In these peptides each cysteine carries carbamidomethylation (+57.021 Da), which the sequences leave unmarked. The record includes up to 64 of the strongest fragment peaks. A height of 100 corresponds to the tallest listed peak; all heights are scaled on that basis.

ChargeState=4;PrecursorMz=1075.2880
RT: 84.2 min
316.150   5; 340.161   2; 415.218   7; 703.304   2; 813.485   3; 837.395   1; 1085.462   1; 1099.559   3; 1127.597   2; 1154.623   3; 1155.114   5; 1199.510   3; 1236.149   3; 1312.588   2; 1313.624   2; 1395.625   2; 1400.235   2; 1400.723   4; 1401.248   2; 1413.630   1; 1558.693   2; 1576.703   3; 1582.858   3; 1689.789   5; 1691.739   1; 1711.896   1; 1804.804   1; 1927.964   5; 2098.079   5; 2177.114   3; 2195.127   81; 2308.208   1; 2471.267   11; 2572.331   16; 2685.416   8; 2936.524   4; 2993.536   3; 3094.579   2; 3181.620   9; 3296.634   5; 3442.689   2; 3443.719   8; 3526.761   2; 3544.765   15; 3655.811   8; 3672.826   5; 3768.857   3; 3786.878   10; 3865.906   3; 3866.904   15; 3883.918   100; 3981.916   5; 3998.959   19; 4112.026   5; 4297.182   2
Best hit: VSLDPNQTFDSTGHNLTYLPGLSEEIRGEGQEPLLSIDR
Chance of being right: 0.99
Modified residues: none
Calculated mass: 4297.1139 Da
Mass error: +2.1 ppm
From protein: U-box domain-containing protein (SMACR_04077, A0A8S8ZK50)
Observed mass: 4297.123 Da
Marked peaks:
ion	m/z
y35+	3883.92
y20+	2195.13
y36+	3998.96
y23+	2572.33
y32+	3544.77
y35-NH3+	3866.90
y22+	2471.27
y34+	3786.88
y29+	3181.62
y24+	2685.42
y33-NH3+	3655.81
y31+	3443.72
b4+	415.22
y33+	3672.83
internal SLD	316.15
y37+	4112.03
y36-NH3+	3981.92
y30+	3296.63
y19+	2098.08
y17+	1927.96
y26+	2936.52
y35-H2O+	3865.91
y7+	813.49
y27+	2993.54
y14+	1582.86
y21++	1154.62
y34-H2O+	3768.86
y20-H2O+	2177.11
y22++	1236.15
y30+++	1099.56
y28+	3094.58
internal PNQTFD	703.30
internal PNQ	340.16
y32-H2O+	3526.76
y10+	1127.60
y25++	1400.24
y15+	1711.90
y21+	2308.21

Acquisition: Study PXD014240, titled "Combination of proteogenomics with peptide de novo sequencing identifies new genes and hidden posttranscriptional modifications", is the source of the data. Source organism: Sordaria macrospora. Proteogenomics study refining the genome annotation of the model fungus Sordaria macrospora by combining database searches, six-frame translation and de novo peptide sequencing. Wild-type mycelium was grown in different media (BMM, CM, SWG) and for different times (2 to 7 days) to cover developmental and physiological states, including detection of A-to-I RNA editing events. Sample details: strain: R19027 (wild type); genotype: wild type; genome: PRJNA391581; material: mycelium; time: 7 days; medium: BMM liquid medium; method: trypsin digestion, pH 8. Protein digestion was performed with trypsin.